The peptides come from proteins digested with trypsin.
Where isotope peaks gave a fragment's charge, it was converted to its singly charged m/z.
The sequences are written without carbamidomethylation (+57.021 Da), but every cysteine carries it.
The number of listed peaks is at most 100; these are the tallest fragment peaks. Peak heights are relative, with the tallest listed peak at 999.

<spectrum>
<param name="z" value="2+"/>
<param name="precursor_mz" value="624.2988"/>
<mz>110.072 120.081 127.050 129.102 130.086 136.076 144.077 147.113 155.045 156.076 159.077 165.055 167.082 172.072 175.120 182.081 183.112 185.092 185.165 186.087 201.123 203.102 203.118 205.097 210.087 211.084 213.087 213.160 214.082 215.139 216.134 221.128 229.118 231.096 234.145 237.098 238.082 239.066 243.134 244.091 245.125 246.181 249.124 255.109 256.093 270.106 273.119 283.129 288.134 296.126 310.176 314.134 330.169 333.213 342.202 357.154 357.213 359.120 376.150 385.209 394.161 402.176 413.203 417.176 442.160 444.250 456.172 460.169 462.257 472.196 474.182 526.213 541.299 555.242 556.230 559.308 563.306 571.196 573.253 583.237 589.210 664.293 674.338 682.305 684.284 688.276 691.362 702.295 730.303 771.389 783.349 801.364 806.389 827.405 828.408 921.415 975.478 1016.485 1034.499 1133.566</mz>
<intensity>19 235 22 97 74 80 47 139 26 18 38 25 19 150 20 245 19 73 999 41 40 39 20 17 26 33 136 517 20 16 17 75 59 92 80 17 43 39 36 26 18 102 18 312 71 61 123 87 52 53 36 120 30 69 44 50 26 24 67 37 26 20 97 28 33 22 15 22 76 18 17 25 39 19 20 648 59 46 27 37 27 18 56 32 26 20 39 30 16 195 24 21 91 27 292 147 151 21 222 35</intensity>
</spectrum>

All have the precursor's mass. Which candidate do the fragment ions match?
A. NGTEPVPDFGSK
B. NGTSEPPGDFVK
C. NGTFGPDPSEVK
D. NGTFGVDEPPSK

C - NGTFGPDPSEVK. The b and y ions that match come to 6 for A, 6 for B, 10 for C and 8 for D.

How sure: firm, 99%
Assigned peaks: 147.113 y1; 246.181 y2; 462.257 y4; 559.308 y5; 674.338 y6; 771.389 y7; 828.408 y8; 975.478 y9; 172.072 b2; 273.119 b3; 129.102 y1-H2O; 130.086 y1-NH3; 357.213 y3-H2O; 444.250 y4-H2O; 541.299 y5-H2O; 155.045 b2-NH3; 255.109 b3-H2O; 256.093 b3-NH3; 402.176 b4-H2O; 144.077 a2; 245.125 a3; 270.106 internal GPD; 296.126 internal PSE-H2O; 314.134 internal PSE; 413.203 internal PSEV; 417.176 internal FGPD; 526.213 internal PDPSE; 120.081 imm. F